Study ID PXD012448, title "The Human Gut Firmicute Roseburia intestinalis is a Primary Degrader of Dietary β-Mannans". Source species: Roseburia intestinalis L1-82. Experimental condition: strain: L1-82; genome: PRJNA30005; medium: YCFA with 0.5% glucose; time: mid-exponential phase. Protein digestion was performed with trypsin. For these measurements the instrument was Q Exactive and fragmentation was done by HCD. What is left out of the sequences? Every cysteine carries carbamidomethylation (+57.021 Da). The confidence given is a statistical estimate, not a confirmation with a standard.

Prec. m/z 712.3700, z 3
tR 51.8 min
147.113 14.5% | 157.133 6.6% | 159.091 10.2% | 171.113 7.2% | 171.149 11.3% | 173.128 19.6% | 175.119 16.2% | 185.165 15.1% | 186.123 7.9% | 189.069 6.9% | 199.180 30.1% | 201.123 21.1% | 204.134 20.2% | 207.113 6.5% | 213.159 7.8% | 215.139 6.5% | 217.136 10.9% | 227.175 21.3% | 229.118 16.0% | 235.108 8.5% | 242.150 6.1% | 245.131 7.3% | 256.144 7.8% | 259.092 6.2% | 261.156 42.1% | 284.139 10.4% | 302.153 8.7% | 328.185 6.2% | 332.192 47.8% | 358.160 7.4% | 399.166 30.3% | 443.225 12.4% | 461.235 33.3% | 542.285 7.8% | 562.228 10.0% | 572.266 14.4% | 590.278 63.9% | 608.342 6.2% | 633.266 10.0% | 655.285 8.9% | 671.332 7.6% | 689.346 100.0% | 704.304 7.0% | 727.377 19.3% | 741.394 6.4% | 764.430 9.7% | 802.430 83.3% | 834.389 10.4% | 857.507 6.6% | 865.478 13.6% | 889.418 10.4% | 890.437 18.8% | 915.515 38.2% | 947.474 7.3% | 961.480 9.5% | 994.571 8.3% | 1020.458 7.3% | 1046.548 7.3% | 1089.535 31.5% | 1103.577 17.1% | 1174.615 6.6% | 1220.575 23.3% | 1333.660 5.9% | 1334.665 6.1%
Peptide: SLKPWDYAAGMLLVEEAGGK, 99%
Mods: none
Calculated mass: 2134.0769 Da
Error: +5.3 ppm
Matched intensity: 85%
Cleavages seen: 15 of 19
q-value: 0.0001
Protein: Inositol-1-monophosphatase (suhB, C7GE56)
Location: 204-223
Organism: Roseburia intestinalis
Measured neutral mass: 2134.088 Da
Explained peaks: y1 147.113, y2 204.134, y3 261.156, y4 332.192, y5 461.235, y6 590.278, y7 689.346, y8 802.430, y9 915.515, y10 1046.548, y11 1103.577, y12 1174.615, b2 201.123, b6 727.377, b7 890.437, b8 961.480, b10 1089.535, b11 1220.575, b12 1333.660, y2-H2O 186.123, y5-H2O 443.225, y6-H2O 572.266, y7-H2O 671.332, a2 173.128, internal-LV-CO 185.165, internal-GM 189.069, internal-LL-CO 199.180, internal-YA-CO 207.113, internal-LV 213.159, internal-ML-CO 217.136, internal-LL 227.175, internal-VE 229.118, internal-YA 235.108, internal-ML 245.131, internal-PW-CO 256.144, internal-EE 259.092, internal-PW 284.139, internal-GML 302.153, internal-VEE 358.160, internal-PWD 399.166, internal-PWDY 562.228, internal-PWDYA 633.266, internal-PWDYAA 704.304, immonium W 159.091, b12 isotope 1334.665